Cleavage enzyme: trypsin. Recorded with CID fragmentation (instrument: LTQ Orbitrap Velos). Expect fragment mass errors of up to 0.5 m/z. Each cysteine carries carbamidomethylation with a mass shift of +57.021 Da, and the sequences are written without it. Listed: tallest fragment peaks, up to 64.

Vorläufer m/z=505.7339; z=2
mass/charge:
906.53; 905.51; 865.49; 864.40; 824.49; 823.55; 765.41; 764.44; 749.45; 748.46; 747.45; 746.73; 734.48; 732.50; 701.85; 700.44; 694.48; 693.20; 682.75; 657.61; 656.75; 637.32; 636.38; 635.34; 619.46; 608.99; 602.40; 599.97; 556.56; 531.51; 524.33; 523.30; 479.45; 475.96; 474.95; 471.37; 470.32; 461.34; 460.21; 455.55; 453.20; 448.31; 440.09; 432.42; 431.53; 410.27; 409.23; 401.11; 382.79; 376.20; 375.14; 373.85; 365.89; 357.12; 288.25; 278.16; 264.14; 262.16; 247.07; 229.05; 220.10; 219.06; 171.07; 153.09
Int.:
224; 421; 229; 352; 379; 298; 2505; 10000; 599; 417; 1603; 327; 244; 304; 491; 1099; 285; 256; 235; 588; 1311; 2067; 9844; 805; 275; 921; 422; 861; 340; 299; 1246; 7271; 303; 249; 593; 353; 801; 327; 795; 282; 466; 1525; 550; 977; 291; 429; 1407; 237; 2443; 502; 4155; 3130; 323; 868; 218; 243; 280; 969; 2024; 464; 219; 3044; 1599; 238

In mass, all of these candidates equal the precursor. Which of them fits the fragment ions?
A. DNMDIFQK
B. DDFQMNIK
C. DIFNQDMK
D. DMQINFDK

D = DMQINFDK. A count of matched b and y ions gives 3 for A, 4 for B, 6 for C and 12 for D.

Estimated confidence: secure
Assigned peaks:
mz,ion
262.16,y2
409.23,y3
523.30,y4
636.38,y5
764.44,y6
382.79,y6^2+
448.31,y7^2+
247.07,b2
375.14,b3
602.40,b5
749.45,b6
864.40,b7
747.45,y6-NH3
373.85,y6-H2O^2+
229.05,b2-H2O
357.12,b3-H2O
470.32,b4-H2O
219.06,a2
460.21,a4
376.20,b3 M+1
410.27,y3 M+1
524.33,y4 M+1
637.32,y5 M+1
748.46,y6-NH3 M+1
765.41,y6 M+1
865.49,b7 M+1